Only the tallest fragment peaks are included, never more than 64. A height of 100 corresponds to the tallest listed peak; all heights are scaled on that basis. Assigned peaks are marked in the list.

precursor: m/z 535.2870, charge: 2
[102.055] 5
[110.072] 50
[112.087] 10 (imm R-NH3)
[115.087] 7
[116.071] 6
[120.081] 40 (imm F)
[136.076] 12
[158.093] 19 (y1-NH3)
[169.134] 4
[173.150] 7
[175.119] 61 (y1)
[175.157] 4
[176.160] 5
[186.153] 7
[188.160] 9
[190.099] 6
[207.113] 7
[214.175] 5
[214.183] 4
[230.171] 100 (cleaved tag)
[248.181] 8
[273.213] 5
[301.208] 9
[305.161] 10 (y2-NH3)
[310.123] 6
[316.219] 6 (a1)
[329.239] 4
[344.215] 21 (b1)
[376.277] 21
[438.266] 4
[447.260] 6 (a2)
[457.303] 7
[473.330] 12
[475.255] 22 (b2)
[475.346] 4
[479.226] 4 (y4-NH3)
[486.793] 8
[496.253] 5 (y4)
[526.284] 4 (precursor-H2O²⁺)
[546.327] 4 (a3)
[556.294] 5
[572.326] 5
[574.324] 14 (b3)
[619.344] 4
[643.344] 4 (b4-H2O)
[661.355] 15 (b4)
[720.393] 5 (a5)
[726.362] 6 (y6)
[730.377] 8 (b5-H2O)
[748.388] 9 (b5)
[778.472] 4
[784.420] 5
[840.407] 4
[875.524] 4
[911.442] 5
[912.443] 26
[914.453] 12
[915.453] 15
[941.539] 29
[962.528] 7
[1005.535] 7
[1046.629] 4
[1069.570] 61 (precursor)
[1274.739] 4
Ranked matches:
#1 [+229.1629]-NMVSSFR | 0.99
Molecular formula: C43[13C]4H77N12[15N]O13S
Precursor error: +0.5 ppm
Source protein: E3 SUMO-protein ligase PIAS2 (PIAS2, O75928)
Residues: 9-15
Neutral mass: 1068.559 Da
Residues the ladder does not order: none

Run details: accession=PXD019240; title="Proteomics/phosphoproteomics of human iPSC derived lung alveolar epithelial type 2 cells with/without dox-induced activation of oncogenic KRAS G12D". This sample is of Homo sapiens origin. Recorded for this sample: strain: iPSC line with NKX2-1 GFP and SFTPC tdTomato reporters; material: iPSC-derived alveolar epithelial type 2 cells; genotype: doxycycline-inducible KRAS G12D in AAVS1; extract: whole proteome; tmt mix: doxycycline vs vehicle. The digesting enzyme was trypsin. Instrument of acquisition: Q Exactive HF-X. These are deconvoluted peaks, so an ion of higher charge, the precursor included, can appear at its 1+ m/z.